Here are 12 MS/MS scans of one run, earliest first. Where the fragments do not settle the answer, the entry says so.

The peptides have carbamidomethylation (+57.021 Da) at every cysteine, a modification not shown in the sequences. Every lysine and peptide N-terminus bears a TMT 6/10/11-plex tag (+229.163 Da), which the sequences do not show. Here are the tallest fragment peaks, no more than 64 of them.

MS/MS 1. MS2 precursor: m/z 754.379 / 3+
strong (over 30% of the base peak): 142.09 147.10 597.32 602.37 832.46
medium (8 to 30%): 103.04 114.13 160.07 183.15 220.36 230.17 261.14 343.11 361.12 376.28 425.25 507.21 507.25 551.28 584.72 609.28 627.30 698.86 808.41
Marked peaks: 376.28 y1, 602.37 y3, 832.46 y5, 597.32 b3, 808.41 b5, 230.17 tag ion
Best hit: HTEPNETT[Phospho]PLTEPEK, 65%; else HTEPNET[Phospho]TPLTEPEK, 25%
Species: Mus musculus
Precursor neutral mass: 2260.115 Da

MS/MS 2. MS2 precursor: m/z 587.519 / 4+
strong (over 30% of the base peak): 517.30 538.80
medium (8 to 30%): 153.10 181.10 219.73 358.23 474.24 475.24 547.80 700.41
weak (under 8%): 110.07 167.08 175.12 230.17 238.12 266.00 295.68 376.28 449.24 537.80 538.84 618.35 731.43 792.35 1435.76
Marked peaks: 175.12 y1, 449.24 y3, 792.35 y6, 358.23 b1, 618.35 b3, 731.43 b4, 110.07 Imm-H, 230.17 tag ion
Best hit: QPYLLS[Phospho]PAESCPMDHHR, 70%; else QPYLLSPAES[Phospho]CPMDHHR, 20%
Species: Mus musculus
Precursor neutral mass: 2346.047 Da

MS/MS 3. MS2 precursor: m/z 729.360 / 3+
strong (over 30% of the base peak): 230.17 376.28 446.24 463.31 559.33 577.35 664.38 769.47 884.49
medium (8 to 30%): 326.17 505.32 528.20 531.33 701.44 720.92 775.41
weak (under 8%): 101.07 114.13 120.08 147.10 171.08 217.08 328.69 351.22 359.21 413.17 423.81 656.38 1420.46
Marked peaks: 376.28 y1, 463.31 y2, 577.35 y3, 664.38 y4, 359.21 b1, 446.24 b2, 559.33 b3, 656.38 b4, 769.47 b5, 884.49 b6, 775.41 y5-17, 531.33 a3, 326.17 int PLD, 101.07 Imm-Q, 230.17 tag ion
Best hit: ESLPLDLS[Phospho]DDQSNSK, 99%
PTMs: phosphorylation on S8
Theoretical neutral mass: 2185.0557 Da
Bonds covered: 10 of 14
Species: Mus musculus
Precursor neutral mass: 2185.058 Da
Order not fixed by the main ion series: L7-Q11

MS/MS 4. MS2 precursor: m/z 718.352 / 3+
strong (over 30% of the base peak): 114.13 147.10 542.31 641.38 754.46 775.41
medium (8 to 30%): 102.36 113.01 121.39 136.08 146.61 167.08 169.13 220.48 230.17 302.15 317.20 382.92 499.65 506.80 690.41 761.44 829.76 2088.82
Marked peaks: 317.20 b1, 542.31 b3, 641.38 b4, 754.46 b5, 775.41 y7-98, 136.08 Imm-Y, 230.17 tag ion
Best hit: SPQVLYS[Phospho]PVSPLS[Phospho]PHR, 70%; else SPQVLYS[Phospho]PVS[Phospho]PLSPHR, 10%; else SPQVLY[Phospho]SPVSPLS[Phospho]PHR, 5%
Species: Mus musculus
Precursor neutral mass: 2152.034 Da

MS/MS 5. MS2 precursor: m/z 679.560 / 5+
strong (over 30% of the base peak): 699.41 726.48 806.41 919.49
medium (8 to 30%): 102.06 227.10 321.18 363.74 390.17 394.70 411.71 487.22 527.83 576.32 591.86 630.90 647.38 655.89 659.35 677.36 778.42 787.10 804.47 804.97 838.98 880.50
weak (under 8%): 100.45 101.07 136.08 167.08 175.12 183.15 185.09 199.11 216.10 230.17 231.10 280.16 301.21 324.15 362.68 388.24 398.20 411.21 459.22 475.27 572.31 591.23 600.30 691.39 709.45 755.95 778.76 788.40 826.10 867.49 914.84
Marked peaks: 175.12 y1, 726.48 y4, 363.74 y4(2+), 527.83 y7(2+), 591.86 y8(2+), 655.89 y9(2+), 699.41 y10(2+), 755.95 y11(2+), 804.47 y12(2+), 301.21 b1, 388.24 b2, 475.27 b3, 576.32 b4, 677.36 b5, 806.41 b6, 919.49 b7, 709.45 y4-17, 647.38 y9-17(2+), 838.98 y13-98(2+), 659.35 b5-18, 788.40 b6-18, 778.42 a6, 199.11 int PE-28, 216.10 int SQ, 227.10 int PE, 231.10 int TE, 324.15 int PPE, 390.17 int PEY, 487.22 int PPEY, 600.30 int PPEYL, 101.07 Imm-Q, 102.06 Imm-E, 136.08 Imm-Y, 230.17 tag ion, 804.97 y12(2+)+i
Best hit: ASSTTELPPEYLTS[Phospho]PLSQQSQLPPKR, 95%
PTMs: phosphorylation on S14
Theoretical neutral mass: 3392.7634 Da
Bonds covered: 15 of 25
Species: Mus musculus
Precursor neutral mass: 3392.764 Da
Order not fixed by the main ion series: P8-S14, S20-L22, P23-K25

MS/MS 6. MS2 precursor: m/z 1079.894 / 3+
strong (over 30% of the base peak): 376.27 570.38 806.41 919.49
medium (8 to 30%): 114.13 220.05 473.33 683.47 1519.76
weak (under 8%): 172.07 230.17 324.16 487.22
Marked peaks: 376.27 y1, 473.33 y2, 570.38 y3, 683.47 y4, 806.41 b6, 919.49 b7, 324.16 int PPE, 487.22 int PPEY, 230.17 tag ion
Best hit: ASSTTELPPEYLTS[Phospho]PLSQQSQLPPK, 35%; else ASSTTELPPEYLTSPLSQQS[Phospho]QLPPK, 20%; else ASSTTELPPEY[Phospho]LTSPLSQQSQLPPK, 15%; else ASSTTELPPEYLTSPLS[Phospho]QQSQLPPK, 10%
Species: Mus musculus
Precursor neutral mass: 3236.660 Da

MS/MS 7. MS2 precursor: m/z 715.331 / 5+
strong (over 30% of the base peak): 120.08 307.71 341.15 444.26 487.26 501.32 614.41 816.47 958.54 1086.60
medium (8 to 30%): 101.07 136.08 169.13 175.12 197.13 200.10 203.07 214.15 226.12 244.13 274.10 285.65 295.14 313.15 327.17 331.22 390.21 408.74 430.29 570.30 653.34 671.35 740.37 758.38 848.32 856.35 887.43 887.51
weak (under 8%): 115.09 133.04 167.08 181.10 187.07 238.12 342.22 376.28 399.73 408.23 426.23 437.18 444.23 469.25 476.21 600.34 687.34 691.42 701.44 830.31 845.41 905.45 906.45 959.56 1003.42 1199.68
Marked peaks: 175.12 y1, 390.21 y4, 487.26 y5, 244.13 y5(2+), 856.35 y8, 1003.42 y9, 331.22 b1, 430.29 b2, 501.32 b3, 614.41 b4, 701.44 b5, 816.47 b6, 887.51 b7, 958.54 b8, 1086.60 b9, 1199.68 b10, 469.25 y5-18, 570.30 y6-98, 285.65 y6-98(2+), 671.35 y7-98, 758.38 y8-98, 905.45 y9-98, 187.07 int DA, 200.10 int AQ, 203.07 int SD, 226.12 int PQ, 274.10 int SDA, 313.15 int PGGT, 341.15 int PQD, 426.23 int PGGTL, 101.07 Imm-Q, 120.08 Imm-F, 133.04 Imm-C(cam), 136.08 Imm-Y, 906.45 y9-98+i
Best hit: TVAISDAAQLPQDYCTT[Phospho]PGGTLFSTT[Phospho]PGGTR, 55%; else TVAISDAAQLPQDYCTTPGGT[Phospho]LFSTT[Phospho]PGGTR, 20%; else TVAISDAAQLPQDYCT[Phospho]TPGGTLFSTT[Phospho]PGGTR, 10%; else TVAISDAAQLPQDY[Phospho]CTTPGGTLFSTT[Phospho]PGGTR, 10%
Species: Mus musculus
Precursor neutral mass: 3571.619 Da

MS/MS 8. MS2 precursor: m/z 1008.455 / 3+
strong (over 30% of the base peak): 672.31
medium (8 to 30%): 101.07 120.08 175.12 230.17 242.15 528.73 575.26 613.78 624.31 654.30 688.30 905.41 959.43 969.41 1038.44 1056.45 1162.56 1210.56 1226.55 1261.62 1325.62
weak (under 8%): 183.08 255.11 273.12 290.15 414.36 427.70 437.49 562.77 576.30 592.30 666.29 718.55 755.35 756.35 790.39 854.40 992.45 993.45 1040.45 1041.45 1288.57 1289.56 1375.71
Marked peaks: 175.12 y1, 290.15 y2, 575.26 y5, 672.31 y6, 592.30 b3, 854.40 b5, 969.41 b6, 1056.45 b7, 1226.55 b9, 1325.62 b10, 273.12 y2-17, 654.30 y6-18, 755.35 y7-98, 959.43 y9-98, 1288.57 y12-98, 790.39 b5-64, 905.41 b6-64, 992.45 b7-64, 1038.44 b7-18, 1162.56 b9-64, 1261.62 b10-64, 242.15 int LQ, 101.07 Imm-Q, 120.08 Imm-F, 230.17 tag ion, 1289.56 y12-98+i
Best hit: SM[Oxidation]QFDDSIGVLQANSQGFT[Phospho]PPGMDR, 98%
PTMs: oxidation on M2 and phosphorylation on T19
Theoretical neutral mass: 3022.3405 Da
Bonds covered: 10 of 24
Species: Mus musculus
Precursor neutral mass: 3022.343 Da
Order not fixed by the main ion series: S1-Q3, F4-D5, I8-G9, L11-T19, P21-M23

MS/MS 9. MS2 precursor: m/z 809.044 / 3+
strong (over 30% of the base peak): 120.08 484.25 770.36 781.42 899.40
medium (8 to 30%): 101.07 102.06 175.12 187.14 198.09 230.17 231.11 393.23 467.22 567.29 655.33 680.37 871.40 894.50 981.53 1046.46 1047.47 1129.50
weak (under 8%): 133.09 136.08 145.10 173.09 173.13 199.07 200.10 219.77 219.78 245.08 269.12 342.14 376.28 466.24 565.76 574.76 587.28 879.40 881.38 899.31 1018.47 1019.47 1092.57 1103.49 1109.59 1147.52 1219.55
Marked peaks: 175.12 y1, 484.25 y4, 879.40 y7, 393.23 b1, 655.33 b3, 770.36 b4, 899.40 b5, 1046.46 b6, 1147.52 b7, 466.24 y4-18, 467.22 y4-17, 567.29 y5-98, 680.37 y6-98, 781.42 y7-98, 894.50 y8-98, 981.53 y9-98, 1109.59 y10-98, 881.38 b5-18, 1129.50 b7-18, 871.40 a5, 1018.47 a6, 145.10 int TA-28, 173.09 int TA, 200.10 int AQ, 245.08 int DE, 101.07 Imm-Q, 102.06 Imm-E, 120.08 Imm-F, 136.08 Imm-Y, 230.17 tag ion, 1019.47 a6+i, 1047.47 b6+i
Best hit: YFDDEFTAQSITIT[Phospho]PPDR, 99%
PTMs: phosphorylation on T14
Theoretical neutral mass: 2424.1089 Da
Bonds covered: 9 of 17
Species: Mus musculus
Precursor neutral mass: 2424.110 Da
Order not fixed by the main ion series: F2-D3, A8-I11, T12-T14, P15-D17

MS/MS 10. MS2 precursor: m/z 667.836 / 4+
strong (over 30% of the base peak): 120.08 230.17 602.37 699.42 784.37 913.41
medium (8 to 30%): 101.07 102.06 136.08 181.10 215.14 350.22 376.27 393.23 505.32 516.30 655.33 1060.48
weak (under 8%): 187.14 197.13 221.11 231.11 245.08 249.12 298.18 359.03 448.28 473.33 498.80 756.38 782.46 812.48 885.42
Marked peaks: 376.27 y1, 505.32 y2, 602.37 y3, 699.42 y4, 350.22 y4(2+), 393.23 b1, 655.33 b3, 784.37 b4, 913.41 b5, 1060.48 b6, 782.46 y5-98, 448.28 y6-98(2+), 498.80 y7-98(2+), 756.38 a4, 885.42 a5, 187.14 int TI-28, 197.13 int TI-18, 215.14 int TI, 231.11 int FT-18, 245.08 int DE, 249.12 int FT, 101.07 Imm-Q, 102.06 Imm-E, 120.08 Imm-F, 136.08 Imm-Y, 230.17 tag ion
Best hit: YFDEEFTAQTITIT[Phospho]PPEK, 95%
PTMs: phosphorylation on T14
Theoretical neutral mass: 2667.3127 Da
Bonds covered: 9 of 17
Species: Mus musculus
Precursor neutral mass: 2667.315 Da
Order not fixed by the main ion series: F2-D3, T7-T14

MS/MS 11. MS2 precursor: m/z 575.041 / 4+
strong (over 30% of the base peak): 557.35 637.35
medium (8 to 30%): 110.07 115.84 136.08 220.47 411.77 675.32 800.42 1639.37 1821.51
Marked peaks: 637.35 y3, 800.42 y4, 675.32 y8(2+), 557.35 b3, 110.07 Imm-H, 136.08 Imm-Y
Best hit: VIDLT[Phospho]PPWEHYCTK, 90%
PTMs: phosphorylation on T5
Theoretical neutral mass: 2296.1369 Da
Bonds covered: 4 of 13
Species: Mus musculus
Precursor neutral mass: 2296.135 Da
Order not fixed by the main ion series: V1-D3, L4-P6, P7-H10, C12-K14

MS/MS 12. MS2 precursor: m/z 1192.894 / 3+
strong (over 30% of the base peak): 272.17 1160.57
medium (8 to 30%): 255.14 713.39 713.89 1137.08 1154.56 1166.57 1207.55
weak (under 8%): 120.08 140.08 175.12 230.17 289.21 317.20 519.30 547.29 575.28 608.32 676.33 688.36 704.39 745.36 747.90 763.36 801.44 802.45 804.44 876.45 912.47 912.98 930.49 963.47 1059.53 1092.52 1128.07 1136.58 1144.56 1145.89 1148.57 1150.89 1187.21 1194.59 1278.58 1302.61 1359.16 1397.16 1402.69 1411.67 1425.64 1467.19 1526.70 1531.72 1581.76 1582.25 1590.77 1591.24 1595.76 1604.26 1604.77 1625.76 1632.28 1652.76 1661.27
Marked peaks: 175.12 y1, 272.17 y2, 575.28 y5, 688.36 y6, 801.44 y7, 930.49 y8, 1059.53 y9, 608.32 y10(2+), 713.39 y12(2+), 317.20 b1, 547.29 b3, 676.33 b4, 763.36 b5, 876.45 b6, 963.47 b7, 1092.52 b8, 1207.55 b9, 1278.58 b10, 1526.70 b12, 255.14 y2-17, 912.47 y8-18, 704.39 y12-18(2+), 747.90 y13-98(2+), 804.44 y14-98(2+), 1136.58 y20-98(2+), 745.36 b5-18, 1604.26 b27-98(2+), 289.21 a1, 519.30 a3, 1187.21 precursor-17(3+), 120.08 Imm-F, 230.17 tag ion, 713.89 y12(2+)+i, 1137.08 y20-98(2+)+i
Best hit: STEESLSEDAFTESELS[Phospho]PIREELLSSEPR, 99%
PTMs: phosphorylation on S17
Theoretical neutral mass: 3575.6607 Da
Bonds covered: 19 of 28
Species: Mus musculus
Precursor neutral mass: 3575.660 Da
Order not fixed by the main ion series: T2-E3, F11-T12, E13-S17, P18-I19, S25-E27

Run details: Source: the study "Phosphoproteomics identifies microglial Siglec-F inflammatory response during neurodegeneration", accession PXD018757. organism=Mus musculus. The sample: method: TMT labelled, phosphopeptide enrichment, LC-MS/MS. The protease used was trypsin. For these spectra the fragmentation method was HCD.